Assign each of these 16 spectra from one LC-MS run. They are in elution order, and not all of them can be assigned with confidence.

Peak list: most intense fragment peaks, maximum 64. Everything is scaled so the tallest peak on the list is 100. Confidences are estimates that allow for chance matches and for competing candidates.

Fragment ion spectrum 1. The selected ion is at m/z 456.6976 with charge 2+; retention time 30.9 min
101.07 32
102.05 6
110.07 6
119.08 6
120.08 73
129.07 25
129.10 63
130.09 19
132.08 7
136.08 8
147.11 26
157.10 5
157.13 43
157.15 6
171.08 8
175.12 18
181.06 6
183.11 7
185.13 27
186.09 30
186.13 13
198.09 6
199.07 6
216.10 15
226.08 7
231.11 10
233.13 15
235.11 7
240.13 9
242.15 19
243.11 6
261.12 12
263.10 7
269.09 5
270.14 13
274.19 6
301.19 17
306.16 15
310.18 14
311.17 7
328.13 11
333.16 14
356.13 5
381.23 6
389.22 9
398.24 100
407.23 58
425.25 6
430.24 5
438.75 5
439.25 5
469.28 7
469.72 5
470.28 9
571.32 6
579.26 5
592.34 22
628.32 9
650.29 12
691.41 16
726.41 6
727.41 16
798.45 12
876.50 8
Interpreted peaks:
ion	m/z
y1	175.12
y2	306.16
y5	579.26
y6	650.29
b2	263.10
a2	235.11
immonium F	120.08
Top hit: FDASADMR
How sure: 0.90
Monoisotopic mass: 911.3807 Da | Backbone bonds with an ion: 4 of 7 | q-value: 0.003
Apparently also in the isolation window: TNQFGQVGKPYK, charge 3, m/z 456.24; its peaks: y1 147.11, b2 216.10, y2 310.18, y3 407.23, y5 592.34, y6 691.41, y8 876.50

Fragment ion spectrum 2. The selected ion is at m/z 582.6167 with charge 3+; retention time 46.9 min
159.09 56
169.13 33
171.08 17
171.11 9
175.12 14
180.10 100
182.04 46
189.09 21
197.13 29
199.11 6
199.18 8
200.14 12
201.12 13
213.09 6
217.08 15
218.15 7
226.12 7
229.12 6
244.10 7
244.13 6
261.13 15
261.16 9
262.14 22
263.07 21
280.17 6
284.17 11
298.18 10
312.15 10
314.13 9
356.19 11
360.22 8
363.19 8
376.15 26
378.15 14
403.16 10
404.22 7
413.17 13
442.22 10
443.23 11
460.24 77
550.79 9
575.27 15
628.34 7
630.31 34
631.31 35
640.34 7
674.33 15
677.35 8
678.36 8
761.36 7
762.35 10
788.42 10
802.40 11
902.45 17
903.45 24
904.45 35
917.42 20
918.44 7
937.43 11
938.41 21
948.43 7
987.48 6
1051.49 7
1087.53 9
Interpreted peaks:
ion	m/z
y2	284.17
y6	628.34
y8	802.40
y9	917.42
y11	1087.53
b2	263.07
Top hit: DM[Oxidation]PVTVAVDSSGTSVHK
How sure: 0.90
Monoisotopic mass: 1744.8302 Da | Backbone bonds with an ion: 6 of 16 | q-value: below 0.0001
Apparently also in the isolation window: LM[Oxidation]DIVDPTDK, charge 2, m/z 581.79; its peaks: b2 261.13, y2 262.14, y3 363.19, b3 376.15, y4 460.24, y5 575.27, y6 674.33, y8 902.45

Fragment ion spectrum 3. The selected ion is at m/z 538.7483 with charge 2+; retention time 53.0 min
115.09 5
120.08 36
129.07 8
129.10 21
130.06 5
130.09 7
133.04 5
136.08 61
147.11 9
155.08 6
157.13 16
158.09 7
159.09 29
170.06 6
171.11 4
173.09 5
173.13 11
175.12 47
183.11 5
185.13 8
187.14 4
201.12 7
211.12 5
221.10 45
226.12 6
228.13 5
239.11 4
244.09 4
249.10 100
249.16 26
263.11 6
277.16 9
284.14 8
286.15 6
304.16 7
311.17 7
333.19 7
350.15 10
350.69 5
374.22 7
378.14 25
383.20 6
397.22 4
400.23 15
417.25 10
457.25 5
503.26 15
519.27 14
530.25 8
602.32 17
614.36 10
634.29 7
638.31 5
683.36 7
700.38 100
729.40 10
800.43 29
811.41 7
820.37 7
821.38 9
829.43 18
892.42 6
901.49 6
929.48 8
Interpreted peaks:
ion	m/z
y1	175.12
y3	333.19
y4	519.27
y5	634.29
y6	820.37
y1-NH3	158.09
b2-H2O	239.11
immonium W	159.09
Top hit: QQWDWASR
How sure: 0.90
Monoisotopic mass: 1075.4835 Da | Backbone bonds with an ion: 5 of 7 | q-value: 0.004

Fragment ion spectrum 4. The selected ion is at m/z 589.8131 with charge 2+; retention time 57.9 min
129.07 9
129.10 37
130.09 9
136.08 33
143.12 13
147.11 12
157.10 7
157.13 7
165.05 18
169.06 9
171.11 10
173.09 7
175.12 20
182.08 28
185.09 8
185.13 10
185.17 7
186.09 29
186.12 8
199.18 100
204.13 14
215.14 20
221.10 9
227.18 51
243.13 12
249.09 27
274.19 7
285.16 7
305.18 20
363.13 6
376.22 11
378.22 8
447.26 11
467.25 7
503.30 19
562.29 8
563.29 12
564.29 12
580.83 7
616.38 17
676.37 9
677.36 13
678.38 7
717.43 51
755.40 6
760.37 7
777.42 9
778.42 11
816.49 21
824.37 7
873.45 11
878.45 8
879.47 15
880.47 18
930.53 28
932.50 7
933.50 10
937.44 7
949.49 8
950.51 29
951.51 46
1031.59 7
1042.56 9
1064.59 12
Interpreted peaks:
ion	m/z
y1	175.12
y5	503.30
y6	616.38
y7	717.43
y8	816.49
y9	930.53
y10	1031.59
b2	249.09
b3	363.13
b2-CH4SO	185.09
a2	221.10
Top hit: M[Oxidation]TNVTLSALGR
How sure: 0.99
Monoisotopic mass: 1177.6125 Da | Backbone bonds with an ion: 7 of 10 | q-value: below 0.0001

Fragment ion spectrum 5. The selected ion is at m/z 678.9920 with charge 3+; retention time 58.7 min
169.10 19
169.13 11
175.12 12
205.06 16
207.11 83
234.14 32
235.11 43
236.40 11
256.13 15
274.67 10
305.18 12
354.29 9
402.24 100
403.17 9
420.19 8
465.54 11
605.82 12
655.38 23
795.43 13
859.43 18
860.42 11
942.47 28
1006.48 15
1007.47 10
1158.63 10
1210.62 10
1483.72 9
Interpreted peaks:
ion	m/z
y2	234.14
y3	305.18
y4	402.24
y7	655.38
y9	859.43
y10	1006.48
b2	235.11
b4	420.19
y10-CH4SO	942.47
a2	207.11
internal PA	169.10
internal M[Oxidation]G	205.06
internal PAS	256.13
Top hit: AYANAGVDPAVM[Oxidation]GM[Oxidation]GPVPASK
How sure: 0.90
Monoisotopic mass: 2033.9550 Da | Backbone bonds with an ion: 8 of 20 | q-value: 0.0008

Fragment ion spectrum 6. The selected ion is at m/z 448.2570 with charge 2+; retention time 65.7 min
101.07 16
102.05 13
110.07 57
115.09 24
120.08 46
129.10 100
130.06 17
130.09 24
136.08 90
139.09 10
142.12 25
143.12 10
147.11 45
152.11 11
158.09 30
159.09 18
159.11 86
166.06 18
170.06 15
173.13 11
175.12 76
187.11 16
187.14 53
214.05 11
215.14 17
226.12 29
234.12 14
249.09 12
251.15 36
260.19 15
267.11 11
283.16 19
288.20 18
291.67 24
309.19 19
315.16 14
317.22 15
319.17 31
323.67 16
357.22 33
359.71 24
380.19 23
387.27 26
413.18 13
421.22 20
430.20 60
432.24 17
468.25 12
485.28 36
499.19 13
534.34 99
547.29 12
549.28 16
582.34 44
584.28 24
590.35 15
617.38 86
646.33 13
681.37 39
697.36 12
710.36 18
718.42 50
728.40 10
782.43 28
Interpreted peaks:
ion	m/z
y1	175.12
y2	288.20
y3	387.27
y4	534.34
y5	681.37
y6	782.43
b2	215.14
y1-NH3	158.09
y5-CH4SO	617.38
y6-CH4SO	718.42
a2	187.14
immonium F	120.08
Top hit: LTM[Oxidation]FVLR
How sure: 0.99
Monoisotopic mass: 894.4997 Da | Backbone bonds with an ion: 6 of 6 | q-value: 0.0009
Apparently also in the isolation window: LHEFGLPQVM[Oxidation]R, charge 3, m/z 448.24; its peaks: b2 251.15, b3 380.19, y3 421.22, y4 549.28, b5 584.28, y5 646.33

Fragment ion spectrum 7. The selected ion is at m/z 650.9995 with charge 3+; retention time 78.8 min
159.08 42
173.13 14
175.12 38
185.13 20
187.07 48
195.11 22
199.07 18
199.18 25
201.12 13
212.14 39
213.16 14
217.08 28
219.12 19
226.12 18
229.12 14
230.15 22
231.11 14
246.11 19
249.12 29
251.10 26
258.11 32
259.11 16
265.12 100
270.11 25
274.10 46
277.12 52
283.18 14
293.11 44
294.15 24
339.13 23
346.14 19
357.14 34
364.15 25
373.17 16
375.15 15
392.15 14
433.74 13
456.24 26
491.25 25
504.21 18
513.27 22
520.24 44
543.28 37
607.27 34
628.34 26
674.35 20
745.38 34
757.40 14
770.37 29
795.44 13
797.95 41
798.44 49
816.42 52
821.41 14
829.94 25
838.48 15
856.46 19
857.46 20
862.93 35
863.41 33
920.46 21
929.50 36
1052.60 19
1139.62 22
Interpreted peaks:
ion	m/z
y2	294.15
y4	520.24
y5	607.27
y7	821.41
y15++	829.94
b2	293.11
b8	920.46
y2-CH4SO	230.15
y2-NH3	277.12
y4-CH4SO	456.24
y5-CH4SO	543.28
y15-CH4SO++	797.95
a2	265.12
internal ESG	274.10
internal ESGV	373.17
y15-CH4SO++ iso1	798.44
Top hit: YESGVLRDPITISPEM[Oxidation]K
How sure: 0.90
Monoisotopic mass: 1949.9768 Da | Backbone bonds with an ion: 6 of 16 | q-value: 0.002

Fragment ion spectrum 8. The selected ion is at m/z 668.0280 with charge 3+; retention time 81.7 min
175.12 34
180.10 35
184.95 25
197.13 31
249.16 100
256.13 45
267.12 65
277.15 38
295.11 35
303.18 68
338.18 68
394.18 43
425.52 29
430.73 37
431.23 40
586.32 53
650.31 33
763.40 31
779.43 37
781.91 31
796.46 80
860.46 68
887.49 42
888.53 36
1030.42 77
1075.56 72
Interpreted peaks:
ion	m/z
y6	650.31
y7	763.40
y8	860.46
y8++	430.73
b2	277.15
b8	887.49
y6-CH4SO	586.32
y8-CH4SO	796.46
a2	249.16
internal ASP	256.13
y8++ iso1	431.23
Top hit: YINKPLASPASPLDGALM[Oxidation]K
How sure: 0.90
Monoisotopic mass: 2001.0605 Da | Backbone bonds with an ion: 5 of 18 | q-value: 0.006

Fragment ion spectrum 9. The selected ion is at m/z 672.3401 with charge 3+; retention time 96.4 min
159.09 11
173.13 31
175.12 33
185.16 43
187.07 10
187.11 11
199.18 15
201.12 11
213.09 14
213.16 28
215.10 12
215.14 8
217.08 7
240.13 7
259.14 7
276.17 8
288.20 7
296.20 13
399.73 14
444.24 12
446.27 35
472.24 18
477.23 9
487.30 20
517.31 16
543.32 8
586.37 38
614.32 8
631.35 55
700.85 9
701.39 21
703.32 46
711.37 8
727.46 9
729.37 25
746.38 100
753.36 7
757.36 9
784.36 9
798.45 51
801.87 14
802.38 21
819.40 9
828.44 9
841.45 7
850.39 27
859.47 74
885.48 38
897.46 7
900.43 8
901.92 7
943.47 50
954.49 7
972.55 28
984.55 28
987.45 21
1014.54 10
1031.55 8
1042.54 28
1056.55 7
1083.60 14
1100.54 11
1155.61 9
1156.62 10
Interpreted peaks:
ion	m/z
y1	175.12
y4	477.23
y6	703.32
y7	850.39
y8	987.45
y9	1100.54
y13++	700.85
y15++	801.87
y17++	901.92
b2	213.16
b3-H2O	296.20
b10-H2O	897.46
a2	185.16
Top hit: VLTVSDSGGVLHFPEGMNR
How sure: 0.99
Monoisotopic mass: 2013.9942 Da | Backbone bonds with an ion: 9 of 18 | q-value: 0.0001
Apparently also in the isolation window: VKSEVGEVDVLINNAGITR, charge 3, m/z 671.70; its peaks: y2 276.17, b4 444.24, y4 446.27, y5 517.31, b5 543.32, y6 631.35, b8 828.44, b9 943.47, b10 1042.54

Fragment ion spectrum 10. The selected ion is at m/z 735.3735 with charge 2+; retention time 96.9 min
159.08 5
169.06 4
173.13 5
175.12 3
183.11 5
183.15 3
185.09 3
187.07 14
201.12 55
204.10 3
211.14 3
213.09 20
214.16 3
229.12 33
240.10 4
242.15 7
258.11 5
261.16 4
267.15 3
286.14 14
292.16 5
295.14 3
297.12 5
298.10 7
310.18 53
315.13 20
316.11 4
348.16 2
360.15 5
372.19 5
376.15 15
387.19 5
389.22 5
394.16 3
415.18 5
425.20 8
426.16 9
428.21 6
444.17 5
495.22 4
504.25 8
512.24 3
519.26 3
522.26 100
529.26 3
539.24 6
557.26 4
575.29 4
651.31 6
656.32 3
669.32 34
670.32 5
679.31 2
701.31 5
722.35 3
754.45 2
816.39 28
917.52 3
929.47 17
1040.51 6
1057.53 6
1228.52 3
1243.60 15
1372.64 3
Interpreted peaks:
ion	m/z
y1	175.12
b2	211.14
y8-CH4SO	917.52
y11-NH3++	670.32
a2	183.15
Top hit: IPDYYM[Oxidation]NLVAVR
How sure: 0.60
Apparently also in the isolation window: VEGEQLFFPDYK, charge 2, m/z 736.36; its peaks: b2 229.12, b3 286.14, y2 310.18, b4 415.18, y3 425.20, y4 522.26, b6 656.32, y5 669.32, y6 816.39, y7 929.47, y8 1057.53, y10 1243.60, y11 1372.64

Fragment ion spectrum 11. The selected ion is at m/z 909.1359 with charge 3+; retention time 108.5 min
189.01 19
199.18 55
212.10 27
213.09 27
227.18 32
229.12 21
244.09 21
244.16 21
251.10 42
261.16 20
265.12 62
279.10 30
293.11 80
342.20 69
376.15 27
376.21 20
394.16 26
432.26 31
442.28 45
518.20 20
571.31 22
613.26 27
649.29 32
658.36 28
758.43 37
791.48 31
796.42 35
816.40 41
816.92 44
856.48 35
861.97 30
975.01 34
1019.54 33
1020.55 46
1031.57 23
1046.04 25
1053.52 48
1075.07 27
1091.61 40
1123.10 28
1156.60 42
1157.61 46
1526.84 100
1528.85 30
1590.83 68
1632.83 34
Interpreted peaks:
ion	m/z
y4	432.26
y7	791.48
y15	1590.83
y22++	1123.10
b2	293.11
b3	394.16
y15-CH4SO	1526.84
y23-H2O++	1157.61
b3-H2O	376.15
a2	265.12
Top hit: YETSPSIAGTKPGAIQAM[Oxidation]DFLVTGVR
How sure: 0.60

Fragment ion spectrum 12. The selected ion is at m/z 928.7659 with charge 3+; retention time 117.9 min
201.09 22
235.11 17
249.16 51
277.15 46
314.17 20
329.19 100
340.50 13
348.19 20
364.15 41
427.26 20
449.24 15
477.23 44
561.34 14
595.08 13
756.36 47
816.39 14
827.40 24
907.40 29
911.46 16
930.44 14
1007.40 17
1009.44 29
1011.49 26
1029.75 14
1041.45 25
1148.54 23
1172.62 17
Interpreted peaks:
ion	m/z
y3	329.19
y7	756.36
y8	827.40
y20++	1041.45
b2	277.15
b3	348.19
b4	477.23
y10-CH4SO	1011.49
y11-CH4SO	1148.54
y20-CH4SO++	1009.44
a2	249.16
internal AE	201.09
internal YA	235.11
internal AEL	314.17
internal YAE	364.15
internal AELI	427.26
Top hit: IYAELIGFGMSGDAFHM[Oxidation]TAPNTDGPR
How sure: 0.70
Other candidates: IYAELIGFGM[Oxidation]SGDAFHMTAPNTDGPR, probability 0.20
The fragments leave the site open.

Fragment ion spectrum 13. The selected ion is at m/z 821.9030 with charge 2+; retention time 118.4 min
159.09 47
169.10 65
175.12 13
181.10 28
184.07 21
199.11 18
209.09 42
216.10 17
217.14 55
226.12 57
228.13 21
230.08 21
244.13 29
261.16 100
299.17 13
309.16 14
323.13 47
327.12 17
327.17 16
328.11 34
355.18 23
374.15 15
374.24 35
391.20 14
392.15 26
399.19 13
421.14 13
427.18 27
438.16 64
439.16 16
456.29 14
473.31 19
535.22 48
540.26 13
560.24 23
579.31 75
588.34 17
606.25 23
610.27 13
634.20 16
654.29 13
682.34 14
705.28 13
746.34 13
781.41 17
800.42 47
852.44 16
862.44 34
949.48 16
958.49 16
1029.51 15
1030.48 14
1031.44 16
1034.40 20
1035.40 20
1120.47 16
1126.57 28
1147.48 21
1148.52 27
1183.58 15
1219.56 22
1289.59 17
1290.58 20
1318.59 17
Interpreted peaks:
ion	m/z
y5	579.31
y7	862.44
y8	949.48
y10	1183.58
y9-NH3++	540.26
a2	217.14
immonium W	159.09
Top hit: MLNTSFSPWPSFTK
How sure: 0.90
Monoisotopic mass: 1641.7861 Da | Backbone bonds with an ion: 4 of 13 | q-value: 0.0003

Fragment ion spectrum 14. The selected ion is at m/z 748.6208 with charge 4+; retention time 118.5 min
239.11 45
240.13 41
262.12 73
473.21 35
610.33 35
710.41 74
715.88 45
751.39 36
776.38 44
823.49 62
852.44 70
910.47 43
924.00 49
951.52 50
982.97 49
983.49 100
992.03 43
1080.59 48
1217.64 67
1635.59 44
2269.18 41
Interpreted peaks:
ion	m/z
y5	710.41
y6	823.49
y8	1080.59
y9	1217.64
b2-NH3	240.13
b8-NH3++	473.21
Top hit: QKEEFVNSVMNHTMVHEQLQFFLR
How sure: 0.60

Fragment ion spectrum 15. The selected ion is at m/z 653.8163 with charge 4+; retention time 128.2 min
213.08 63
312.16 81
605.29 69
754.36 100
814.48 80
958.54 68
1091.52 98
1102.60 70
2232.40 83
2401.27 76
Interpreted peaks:
ion	m/z
y5	605.29
y10	1091.52
b3	312.16
b7	754.36
Top hit: VPDVLDDLASVEMHGIQTSGNC[Carbamidomethyl]VR
How sure: 0.60

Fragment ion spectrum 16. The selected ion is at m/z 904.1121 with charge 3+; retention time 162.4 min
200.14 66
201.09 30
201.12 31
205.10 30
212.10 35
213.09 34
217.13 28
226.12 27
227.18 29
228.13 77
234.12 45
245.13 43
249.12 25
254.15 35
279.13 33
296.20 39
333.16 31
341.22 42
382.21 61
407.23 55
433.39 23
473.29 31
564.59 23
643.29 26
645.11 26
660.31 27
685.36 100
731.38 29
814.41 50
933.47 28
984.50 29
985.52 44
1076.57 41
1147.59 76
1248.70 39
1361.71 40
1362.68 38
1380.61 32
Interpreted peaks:
ion	m/z
y5	473.29
y7	685.36
y8	814.41
y10	984.50
b2	228.13
b3	341.22
a2	200.14
internal QGF	333.16
Top hit: NLIPFLDM[Oxidation]AYQGFAEGIEPDGAAVR
How sure: 0.90
Monoisotopic mass: 2709.3109 Da | Backbone bonds with an ion: 6 of 24 | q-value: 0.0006

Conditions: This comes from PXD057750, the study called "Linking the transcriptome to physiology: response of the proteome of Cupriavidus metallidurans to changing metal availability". The origin of the sample is Cupriavidus metallidurans CH34. Recorded for this sample: medium: Tris-buffered mineral salt medium with sodium gluconate. Enzyme used for proteolysis: trypsin. The mass spectrometer used was Orbitrap Exploris 480, with HCD as the fragmentation method.